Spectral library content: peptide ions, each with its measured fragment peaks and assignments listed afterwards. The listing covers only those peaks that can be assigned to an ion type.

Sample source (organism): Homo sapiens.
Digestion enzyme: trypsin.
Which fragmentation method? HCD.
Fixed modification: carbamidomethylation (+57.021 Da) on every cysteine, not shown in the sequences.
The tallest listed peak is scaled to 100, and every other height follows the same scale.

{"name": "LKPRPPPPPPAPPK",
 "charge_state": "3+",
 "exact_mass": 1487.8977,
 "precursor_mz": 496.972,
 "productMz": [129.102,147.112,195.112,225.159,226.155,242.186,244.165,254.160,266.149,296.699,323.206,336.712,341.217,345.226,363.202,385.239,393.752,412.254,442.278,448.268,490.805,509.307,545.318,574.849,606.359,624.365,642.372,688.412,703.413,786.497,800.466,994.570],
 "RelativeIntensity": [100.0,1.6,2.0,2.3,1.7,7.8,9.7,16.3,1.4,3.1,3.1,1.3,52.7,11.3,2.1,1.4,16.9,1.3,7.6,1.2,2.7,7.5,3.2,2.5,22.7,89.1,1.9,4.1,13.8,1.1,7.2,7.8],
 "assignment": ["y1-18","y1","int. PP","b2-17","y2-18","b2","y2","int. PR","int. PPA","b5^2+","y3-18","b6-17^2+","y3","b6^2+","int. PPPA","b7-17^2+","b7^2+","y4","b8^2+","int. PRPP","b9^2+","y5","int. PRPPP","b11^2+","y6","y12^2+","int. PRPPPP","y13^2+","y7","b7","y8","y10"]}
Reliability: 99%